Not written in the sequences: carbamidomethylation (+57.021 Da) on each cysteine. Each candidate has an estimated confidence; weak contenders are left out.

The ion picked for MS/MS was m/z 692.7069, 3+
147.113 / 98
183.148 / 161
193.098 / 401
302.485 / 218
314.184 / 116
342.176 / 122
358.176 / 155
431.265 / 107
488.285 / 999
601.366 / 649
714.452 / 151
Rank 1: GYNPIM[Oxidation]IDLSELLLGGGGIK
How sure: probable, 90%
Competing matches: none
Calculated monoisotopic mass: 2075.0973 Da
Intensity explained: 76%
Neutral mass: 2075.099 Da
Residues whose order the peaks leave open: G1-L12, G16-I19
Peak labels:
y6	488.285
y7	601.366
a2	193.098
y8	714.452
y5	431.265
y1	147.113

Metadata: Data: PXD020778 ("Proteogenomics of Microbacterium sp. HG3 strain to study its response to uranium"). The sample was prepared from Microbacterium sp. Sample conditions: strain: HG3. The digest was prepared with trypsin. The experiment used Q Exactive HF as its mass spectrometer.